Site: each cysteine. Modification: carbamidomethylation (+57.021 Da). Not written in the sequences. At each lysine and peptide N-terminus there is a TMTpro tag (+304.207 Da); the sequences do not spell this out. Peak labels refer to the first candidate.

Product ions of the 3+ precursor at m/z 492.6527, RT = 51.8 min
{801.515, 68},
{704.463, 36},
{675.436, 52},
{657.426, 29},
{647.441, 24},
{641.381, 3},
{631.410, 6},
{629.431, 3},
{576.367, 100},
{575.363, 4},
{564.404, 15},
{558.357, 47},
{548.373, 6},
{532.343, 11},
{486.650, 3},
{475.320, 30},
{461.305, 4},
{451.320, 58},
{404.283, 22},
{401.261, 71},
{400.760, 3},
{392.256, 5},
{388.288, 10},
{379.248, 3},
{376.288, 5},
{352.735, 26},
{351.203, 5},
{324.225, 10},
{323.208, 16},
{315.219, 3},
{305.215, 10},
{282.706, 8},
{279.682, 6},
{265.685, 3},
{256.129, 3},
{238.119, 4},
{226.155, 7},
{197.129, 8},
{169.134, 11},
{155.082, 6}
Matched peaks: [(451.32, "y1 +K"), (564.40, "y2 +L"), (282.71, "y2++"), (647.44, "y3 +T(-18.01)"), (324.23, "y3++"), (704.46, "y4 +G"), (352.74, "y4++"), (801.52, "y5 +P"), (401.26, "y5++"), (404.28, "b1 +V"), (475.32, "b2 +A"), (576.37, "b3 +T"), (675.44, "b4 +V"), (629.43, "y3-H2O"), (315.22, "y3-H2O++"), (392.26, "y5-H2O++"), (558.36, "b3-H2O"), (657.43, "b4-H2O"), (376.29, "a1"), (548.37, "a3"), (486.65, "prec-H2O+++"), (155.08, "int PG"), (169.13, "int VP-CO"), (197.13, "int VP"), (238.12, "int PGT(-18.01)"), (351.20, "int PGT(-18.01)L"), (305.22, "intact tag")]
What it could be:
1. VATVPGT(-18.01)LK (0.90)
PTMs: dehydration on T7; Formula: C56[13C]14H120N12[15N]4O17; Precursor error: -0.4 ppm; Matched intensity: 89%; Bonds covered: 8 of 8; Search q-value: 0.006; Observed mass: 1474.936 Da; Order not fixed by the main ion series: none

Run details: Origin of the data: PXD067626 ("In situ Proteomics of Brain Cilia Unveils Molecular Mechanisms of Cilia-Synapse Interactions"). This sample is of Mus musculus origin. Experimental condition: extract: streptavidin-enriched biotinylated proteins; fraction: fraction 9. Cleaved with trypsin. Fragmentation was done with HCD.